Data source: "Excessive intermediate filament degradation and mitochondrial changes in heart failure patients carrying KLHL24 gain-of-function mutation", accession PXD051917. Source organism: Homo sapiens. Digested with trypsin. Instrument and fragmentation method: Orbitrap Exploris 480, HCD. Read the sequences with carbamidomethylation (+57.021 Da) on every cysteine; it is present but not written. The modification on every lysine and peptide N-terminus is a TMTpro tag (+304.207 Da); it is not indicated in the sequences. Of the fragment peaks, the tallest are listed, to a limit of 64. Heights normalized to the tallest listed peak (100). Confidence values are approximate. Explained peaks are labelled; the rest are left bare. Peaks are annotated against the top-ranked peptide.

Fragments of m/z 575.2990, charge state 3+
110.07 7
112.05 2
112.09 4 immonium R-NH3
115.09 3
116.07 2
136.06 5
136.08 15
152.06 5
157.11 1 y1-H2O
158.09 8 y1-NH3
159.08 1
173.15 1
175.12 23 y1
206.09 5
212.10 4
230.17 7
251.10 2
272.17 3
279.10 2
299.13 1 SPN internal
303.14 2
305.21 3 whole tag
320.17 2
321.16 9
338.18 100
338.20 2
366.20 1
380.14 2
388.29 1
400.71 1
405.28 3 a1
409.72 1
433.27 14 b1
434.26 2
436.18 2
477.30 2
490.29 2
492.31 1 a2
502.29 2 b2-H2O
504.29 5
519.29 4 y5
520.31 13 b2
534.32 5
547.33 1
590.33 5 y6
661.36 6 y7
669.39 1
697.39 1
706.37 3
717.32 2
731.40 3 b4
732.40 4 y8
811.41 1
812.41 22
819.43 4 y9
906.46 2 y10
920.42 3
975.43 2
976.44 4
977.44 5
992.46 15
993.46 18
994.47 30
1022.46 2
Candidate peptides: {"QSPNSSSAAASVASR": "near certain"}
Theoretical neutral mass: 1722.8821 Da
Precursor error: -4.0 ppm
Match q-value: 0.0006
Source protein: Probable E3 ubiquitin-protein ligase IRF2BPL (IRF2BPL, Q9H1B7)
Position in protein: 214-228
Organism: Homo sapiens
Residues whose order the peaks leave open: P3-N4, S11-S14